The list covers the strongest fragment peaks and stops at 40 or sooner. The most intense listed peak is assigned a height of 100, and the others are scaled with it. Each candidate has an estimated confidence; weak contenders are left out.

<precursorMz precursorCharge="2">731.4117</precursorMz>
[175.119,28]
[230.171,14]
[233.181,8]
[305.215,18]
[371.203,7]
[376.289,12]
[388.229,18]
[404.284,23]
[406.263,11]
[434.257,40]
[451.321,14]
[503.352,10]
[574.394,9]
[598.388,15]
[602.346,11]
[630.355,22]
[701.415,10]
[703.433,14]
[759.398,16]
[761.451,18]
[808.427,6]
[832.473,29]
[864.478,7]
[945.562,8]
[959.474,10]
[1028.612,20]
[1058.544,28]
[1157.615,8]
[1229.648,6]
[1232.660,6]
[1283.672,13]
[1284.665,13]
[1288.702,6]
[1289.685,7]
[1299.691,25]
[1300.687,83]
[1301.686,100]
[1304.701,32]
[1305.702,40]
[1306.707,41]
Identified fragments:
| m/z | ion |
|---|---|
| 175.119 | y1 +R |
| 388.229 | y3 +NV |
| 630.355 | y5 +LE |
| 759.398 | y6 +E |
| 959.474 | y8 +AE |
| 1058.544 | y9 +V |
| 404.284 | b1 +(+304.21)-V |
| 503.352 | b2 +V |
| 574.394 | b3 +A |
| 703.433 | b4 +E |
| 832.473 | b5 +E |
| 945.562 | b6 +L |
| 371.203 | y3-17 |
| 376.289 | a1 |
| 305.215 | whole tag |
Candidate sequences:
1. (+304.21)-VVAEELENVR, 90%
Calculated monoisotopic mass: 1460.8159 Da
Precursor mass error: -4.9 ppm
Share of listed intensity explained: 31%
Bonds covered: 8 of 9
Source protein: F-box only protein 22 (FBXO22, Q8NEZ5)
Location: 87-96
Species: Homo sapiens
Order not shown by the fragments: N8-V9

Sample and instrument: This sample is of Homo sapiens origin. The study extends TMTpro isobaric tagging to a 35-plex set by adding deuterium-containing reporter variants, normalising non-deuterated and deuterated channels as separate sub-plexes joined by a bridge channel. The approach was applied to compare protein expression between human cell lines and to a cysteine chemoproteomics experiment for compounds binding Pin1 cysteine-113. Protease used: trypsin. Fragmentation mode: HCD.